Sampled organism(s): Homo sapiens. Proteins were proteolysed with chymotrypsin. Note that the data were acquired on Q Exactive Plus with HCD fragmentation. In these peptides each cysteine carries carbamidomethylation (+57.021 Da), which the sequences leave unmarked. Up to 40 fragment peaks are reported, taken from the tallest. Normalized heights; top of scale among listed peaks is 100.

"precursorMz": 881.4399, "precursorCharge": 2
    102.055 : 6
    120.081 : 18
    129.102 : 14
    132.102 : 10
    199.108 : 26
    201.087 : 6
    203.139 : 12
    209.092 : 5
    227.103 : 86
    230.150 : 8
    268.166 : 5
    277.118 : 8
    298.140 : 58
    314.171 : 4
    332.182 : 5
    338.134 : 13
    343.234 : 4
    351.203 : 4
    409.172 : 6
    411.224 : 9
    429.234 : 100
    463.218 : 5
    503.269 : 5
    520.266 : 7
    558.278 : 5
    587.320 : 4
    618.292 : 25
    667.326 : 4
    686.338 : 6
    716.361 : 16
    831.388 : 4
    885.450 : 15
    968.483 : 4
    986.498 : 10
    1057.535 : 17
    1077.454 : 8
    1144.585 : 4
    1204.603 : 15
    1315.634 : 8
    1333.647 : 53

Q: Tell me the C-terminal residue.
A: L/I (leucine or isoleucine).

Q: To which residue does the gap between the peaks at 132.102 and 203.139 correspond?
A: The spacing of 71.037 matches alanine (A), whose residue mass is 71.037.

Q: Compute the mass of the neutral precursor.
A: The m/z less the proton mass (1.00728), all multiplied by 2, is 1760.865 Da.

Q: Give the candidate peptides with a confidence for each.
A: TKICDPGLTAFEPEAL
Confidence: 99%
Could also be: none

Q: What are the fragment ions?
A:
102.055 immonium E
120.081 immonium F
132.102 y1
199.108 int. EP-28
201.087 int. EA
203.139 y2
209.092 int. EP-18
227.103 int. EP
230.150 b2
268.166 int. PGL
277.118 int. FE
298.140 int. PEA
314.171 y3-18
332.182 y3
343.234 b3
411.224 y4-18
429.234 y4
503.269 b4
520.266 b10-18(2+)
558.278 y5
587.320 int. PGLTAF
618.292 b5
667.326 b12(2+)
885.450 b8
968.483 b9-18
986.498 b9
1057.535 b10
1144.585 y11
1204.603 b11
1315.634 b12-18
1333.647 b12